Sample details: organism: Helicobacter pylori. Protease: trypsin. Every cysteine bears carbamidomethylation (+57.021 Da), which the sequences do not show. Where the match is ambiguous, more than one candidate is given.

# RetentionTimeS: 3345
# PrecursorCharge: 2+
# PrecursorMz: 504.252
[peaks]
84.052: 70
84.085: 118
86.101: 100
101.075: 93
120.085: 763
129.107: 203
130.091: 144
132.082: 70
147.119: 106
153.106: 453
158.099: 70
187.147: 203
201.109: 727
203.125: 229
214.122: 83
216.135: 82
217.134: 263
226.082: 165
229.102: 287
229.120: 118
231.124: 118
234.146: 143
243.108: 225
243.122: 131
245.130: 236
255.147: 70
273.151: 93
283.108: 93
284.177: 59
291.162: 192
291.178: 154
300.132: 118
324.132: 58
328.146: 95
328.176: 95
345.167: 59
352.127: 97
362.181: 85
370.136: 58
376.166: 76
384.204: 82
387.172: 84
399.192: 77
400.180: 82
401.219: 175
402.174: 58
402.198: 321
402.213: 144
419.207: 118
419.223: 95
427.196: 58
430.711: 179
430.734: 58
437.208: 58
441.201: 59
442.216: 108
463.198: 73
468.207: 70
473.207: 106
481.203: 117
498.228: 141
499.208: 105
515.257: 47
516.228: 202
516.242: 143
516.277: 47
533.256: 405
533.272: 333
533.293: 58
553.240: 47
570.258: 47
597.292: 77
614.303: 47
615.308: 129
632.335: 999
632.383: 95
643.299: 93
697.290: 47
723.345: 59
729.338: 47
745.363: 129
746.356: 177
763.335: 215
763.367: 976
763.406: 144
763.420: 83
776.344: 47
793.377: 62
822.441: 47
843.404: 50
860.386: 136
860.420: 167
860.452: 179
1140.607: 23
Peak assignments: y6 632.335, y7 763.367, y4-H2O²⁺ 201.109, y5 533.272, y4-NH3 402.198, a2 217.134, b2 245.130, y3 291.162, y8²⁺ 430.711, y7-NH3 746.356, y4-H2O 401.219, y8 860.420, y2 234.146, y5-NH3 516.242, y7-H2O 745.363, y6-NH3 615.308, y4 419.223, y3-H2O 273.151, y2-H2O 216.135, b3 376.166, y8-NH3 843.404, y5-H2O 515.257
Best candidate: FPMVNQGSK - very strong
PTMs: none
Chemical formula: C44H70N12O13S
Intensity explained: 40%
Order not fixed by the main ion series: S8-K9